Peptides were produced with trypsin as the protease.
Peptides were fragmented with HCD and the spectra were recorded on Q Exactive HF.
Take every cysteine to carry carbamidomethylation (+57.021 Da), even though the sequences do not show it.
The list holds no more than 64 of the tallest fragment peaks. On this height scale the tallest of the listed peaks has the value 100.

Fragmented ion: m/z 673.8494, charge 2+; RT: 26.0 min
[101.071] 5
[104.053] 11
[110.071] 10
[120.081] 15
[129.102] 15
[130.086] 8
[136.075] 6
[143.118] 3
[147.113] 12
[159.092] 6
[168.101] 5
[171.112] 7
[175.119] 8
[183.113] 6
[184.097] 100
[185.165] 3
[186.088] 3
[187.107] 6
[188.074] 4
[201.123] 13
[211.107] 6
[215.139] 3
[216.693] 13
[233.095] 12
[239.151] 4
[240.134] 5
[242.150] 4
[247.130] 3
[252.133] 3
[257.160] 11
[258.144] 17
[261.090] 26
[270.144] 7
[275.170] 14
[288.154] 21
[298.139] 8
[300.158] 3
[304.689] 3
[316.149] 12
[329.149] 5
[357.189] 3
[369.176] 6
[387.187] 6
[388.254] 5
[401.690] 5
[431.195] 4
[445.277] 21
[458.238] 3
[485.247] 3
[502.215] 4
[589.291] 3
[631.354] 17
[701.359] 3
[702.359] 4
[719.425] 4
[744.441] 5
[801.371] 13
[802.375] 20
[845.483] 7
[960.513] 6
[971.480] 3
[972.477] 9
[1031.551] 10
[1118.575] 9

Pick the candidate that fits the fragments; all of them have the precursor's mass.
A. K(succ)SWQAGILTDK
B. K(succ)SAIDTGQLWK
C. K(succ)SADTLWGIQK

The answer is C.

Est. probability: 99%
Ions assigned:
101.071: imm(Q)
129.102: y1-H2O
130.086: y1-NH3
147.113: y1
159.092: imm(W)
201.123: a1
257.160: y2-H2O
258.144: y2-NH3
275.170: y2
288.154: a2
298.139: b2-H2O
316.149: b2
357.189: internal LWG
369.176: b3-H2O
387.187: b3
388.254: y3
445.277: y4
458.238: internal TLWG
485.247: internal WGIQ
502.215: b4
631.354: y5
744.441: y6
845.483: y7
960.513: y8
1031.551: y9
1118.575: y10